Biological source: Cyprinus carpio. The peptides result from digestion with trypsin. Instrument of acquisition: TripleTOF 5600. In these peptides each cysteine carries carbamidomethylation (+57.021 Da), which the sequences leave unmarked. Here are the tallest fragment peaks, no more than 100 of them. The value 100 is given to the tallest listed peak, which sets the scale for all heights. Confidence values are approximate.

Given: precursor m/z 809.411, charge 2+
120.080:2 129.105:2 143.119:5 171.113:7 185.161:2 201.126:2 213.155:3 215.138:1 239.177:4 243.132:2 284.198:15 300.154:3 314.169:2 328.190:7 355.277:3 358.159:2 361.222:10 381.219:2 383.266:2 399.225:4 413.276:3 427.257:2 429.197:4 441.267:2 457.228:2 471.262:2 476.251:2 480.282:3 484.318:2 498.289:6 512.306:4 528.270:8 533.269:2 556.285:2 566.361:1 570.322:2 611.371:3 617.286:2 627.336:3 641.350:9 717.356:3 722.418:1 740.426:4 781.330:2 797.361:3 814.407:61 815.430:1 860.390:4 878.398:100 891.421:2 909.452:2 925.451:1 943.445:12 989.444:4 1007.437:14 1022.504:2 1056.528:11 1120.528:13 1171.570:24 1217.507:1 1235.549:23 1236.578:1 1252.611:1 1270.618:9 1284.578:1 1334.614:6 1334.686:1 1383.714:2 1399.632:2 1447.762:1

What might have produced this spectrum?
{"AVLVDLEPGTM[Oxidation]DSVR": "98%"}

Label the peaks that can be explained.
878.40 -> y8; 814.41 -> y8-CH4SO; 1235.55 -> y11; 284.20 -> b3; 1007.44 -> y9; 1120.53 -> y10; 943.45 -> y9-CH4SO; 1056.53 -> y10-CH4SO; 361.22 -> y3; 1270.62 -> y12-CH4SO; 171.11 -> b2; 1334.61 -> y12; 498.29 -> b5; 143.12 -> a2; 989.44 -> y9-H2O; 740.43 -> b7; 860.39 -> y8-H2O; 480.28 -> b5-H2O; 611.37 -> b6; 717.36 -> y7-CH4SO; 383.27 -> b4; 358.16 -> int. DLE; 441.27 -> int. LVDL; 476.25 -> y4; 1383.71 -> y13-CH4SO; 243.13 -> int. LE; 427.26 -> int. VLVD; 457.23 -> int. VDLE; 215.14 -> int. LE-CO; 722.42 -> b7-H2O

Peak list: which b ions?
b2, b3, b4, b5, b6 and b7.